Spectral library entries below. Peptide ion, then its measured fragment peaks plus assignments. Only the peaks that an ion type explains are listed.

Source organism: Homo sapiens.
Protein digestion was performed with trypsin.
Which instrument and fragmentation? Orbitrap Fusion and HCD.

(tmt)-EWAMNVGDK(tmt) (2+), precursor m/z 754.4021
159.09 : 74 [immonium W]
230.17 : 999 [tag ion]
331.22 : 311 [a(1)+]
359.21 : 709 [b(1)+]
376.27 : 753 [y(1)+]
491.30 : 83 [y(2)+]
517.30 : 119 [a(2)+]
545.29 : 402 [b(2)+]
548.32 : 382 [y(3)+]
588.33 : 100 [a(3)+]
616.33 : 465 [b(3)+]
647.39 : 191 [y(4)+]
719.37 : 33 [a(4)+]
744.41 : 53 [y(5)-NH3+]
745.39 : 45 [prec-H2O++]
745.89 : 90 [prec-NH3++]
747.36 : 238 [b(4)+]
761.44 : 202 [y(5)+]
833.42 : 86 [a(5)+]
861.41 : 407 [b(5)+]
892.47 : 185 [y(6)+]
932.48 : 75 [a(6)+]
960.47 : 149 [b(6)+]
963.51 : 203 [y(7)+]
1017.50 : 44 [b(7)+]
1132.53 : 196 [b(8)+]
1149.58 : 146 [y(8)+]
Estimated probability: 99%

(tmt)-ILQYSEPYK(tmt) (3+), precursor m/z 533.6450
136.08 : 999 [immonium Y]
189.09 : 36 [internal-SE-CO]
199.07 : 107 [internal-SE-H2O]
217.08 : 75 [internal-SE]
223.11 : 21 [internal-YS-CO]
230.17 : 451 [tag ion]
233.09 : 62 [internal-YS-H2O]
233.13 : 147 [internal-PY-CO]
242.15 : 19 [internal-LQ]
251.10 : 21 [internal-YS]
261.12 : 28 [internal-PY]
315.26 : 152 [a(1)+]
318.70 : 312 [y(3)++]
343.25 : 433 [b(1)+]
359.25 : 24 [y(1)-NH3+]
376.27 : 911 [y(1)+]
428.34 : 35 [a(2)+]
456.34 : 661 [b(2)+]
539.34 : 774 [y(2)+]
556.40 : 95 [a(3)+]
584.40 : 944 [b(3)+]
636.39 : 835 [y(3)+]
719.47 : 71 [a(4)+]
747.45 : 229 [b(4)+]
765.43 : 33 [y(4)+]
806.49 : 36 [a(5)+]
816.48 : 167 [b(5)-H2O+]
834.49 : 137 [b(5)+]
852.46 : 20 [y(5)+]
935.54 : 31 [a(6)+]
963.54 : 57 [b(6)+]
Estimated probability: 99%

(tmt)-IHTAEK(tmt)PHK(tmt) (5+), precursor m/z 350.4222
230.17 : 999 [tag ion]
240.66 : 114 [b(2)++]
257.17 : 142 [y(2)++]
282.18 : 90 [b(3)-H2O++]
305.70 : 91 [y(3)++]
315.26 : 164 [a(1)+]
317.70 : 114 [b(4)-H2O++]
343.25 : 242 [b(1)+]
346.82 : 193 [prec-H2O^5]
347.02 : 168 [prec-NH3^5]
376.28 : 454 [y(1)+]
380.24 : 34 [b(6)+++]
382.22 : 56 [b(5)-H2O++]
389.92 : 40 [y(6)+++]
423.59 : 67 [y(7)+++]
480.31 : 64 [b(2)+]
484.33 : 51 [y(4)++]
513.33 : 129 [y(2)+]
558.35 : 45 [internal-AEK(tmt)]
610.39 : 105 [y(3)+]
Estimated probability: 99%

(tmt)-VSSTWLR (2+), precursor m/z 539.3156
157.11 : 40 [y(1)-H2O+]
158.09 : 145 [y(1)-NH3+]
159.09 : 482 [immonium W]
175.12 : 999 [y(1)+]
230.17 : 820 [tag ion]
271.17 : 107 [y(2)-NH3+]
288.20 : 55 [y(2)+]
301.24 : 93 [a(1)+]
329.24 : 88 [b(1)+]
457.25 : 37 [y(3)-NH3+]
475.31 : 66 [a(3)+]
503.30 : 129 [b(3)+]
530.31 : 39 [prec-H2O++]
586.34 : 83 [b(4)-H2O+]
604.35 : 461 [b(4)+]
662.36 : 48 [y(5)+]
749.40 : 177 [y(6)+]
762.43 : 114 [a(5)+]
790.43 : 181 [b(5)+]
903.50 : 68 [b(6)+]
Estimated probability: 98%

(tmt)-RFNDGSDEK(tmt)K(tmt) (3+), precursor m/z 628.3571
230.17 : 999 [tag ion]
367.27 : 130 [y(2)++]
376.27 : 348 [y(1)+]
381.71 : 53 [b(4)++]
386.27 : 153 [b(1)+]
431.79 : 494 [y(3)++]
511.25 : 54 [b(7)++]
561.33 : 508 [y(6)++]
618.85 : 58 [y(7)++]
619.35 : 80 [y(7)++ 13C]
622.35 : 205 [prec-H2O+++]
622.68 : 888 [prec-NH3+++]
647.38 : 61 [b(3)+]
675.87 : 45 [y(8)++]
745.38 : 150 [b(4)-NH3+]
749.39 : 154 [y(9)++]
754.39 : 59 [b(9)++]
754.89 : 77 [b(9)++ 13C]
762.41 : 613 [b(4)+]
1004.47 : 87 [b(7)-NH3+]
1021.49 : 347 [b(7)+]
1121.65 : 58 [y(6)+]
1150.53 : 58 [b(8)+]
Estimated probability: 99%

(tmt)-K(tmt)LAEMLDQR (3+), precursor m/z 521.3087
157.11 : 37 [y(1)-H2O+]
158.09 : 62 [y(1)-NH3+]
175.12 : 269 [y(1)+]
230.17 : 185 [tag ion]
285.17 : 48 [y(2)-H2O+]
286.15 : 110 [y(2)-NH3+]
294.22 : 82 [b(1)++]
303.18 : 999 [y(2)+]
350.76 : 70 [b(2)++]
386.28 : 65 [b(3)++]
450.80 : 271 [b(4)++]
516.32 : 184 [b(5)++]
572.86 : 60 [b(6)++]
630.37 : 429 [b(7)++]
975.49 : 51 [y(8)+]
Estimated probability: 99%